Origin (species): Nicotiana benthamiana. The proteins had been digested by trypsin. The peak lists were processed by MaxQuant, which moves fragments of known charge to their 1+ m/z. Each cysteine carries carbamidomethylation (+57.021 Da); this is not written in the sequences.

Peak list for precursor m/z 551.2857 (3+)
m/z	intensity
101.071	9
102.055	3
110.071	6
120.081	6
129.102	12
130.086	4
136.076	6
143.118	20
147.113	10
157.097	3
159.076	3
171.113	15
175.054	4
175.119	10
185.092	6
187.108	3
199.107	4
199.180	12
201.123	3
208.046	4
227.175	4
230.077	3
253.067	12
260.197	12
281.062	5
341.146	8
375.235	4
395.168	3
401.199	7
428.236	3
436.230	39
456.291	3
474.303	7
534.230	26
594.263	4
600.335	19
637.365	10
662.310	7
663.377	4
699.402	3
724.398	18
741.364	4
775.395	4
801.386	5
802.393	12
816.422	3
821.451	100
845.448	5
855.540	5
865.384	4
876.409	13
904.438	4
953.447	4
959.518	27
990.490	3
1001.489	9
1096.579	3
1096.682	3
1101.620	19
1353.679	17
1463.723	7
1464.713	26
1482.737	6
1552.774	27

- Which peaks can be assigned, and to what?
  147.113  y1 +K
260.197  y2 +L
600.335  y5 +PQD
699.402  y6 +V
959.518  y8 +PY
1096.579  y9 +H
1353.679  y12 +GEA
1552.774  y14 +AQ
171.113  b2 +VA
953.447  b9
129.102  y1-H2O
130.086  y1-NH3
845.448  y7-NH3
1463.723  y13-H2O
1464.713  y13-NH3
143.118  a2
341.146  PQD internal
395.168  GEAH internal
101.071  immonium Q
102.055  immonium E
110.071  immonium H
136.076  immonium Y

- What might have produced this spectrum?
  VAQGEAHPYVPQDLK - confident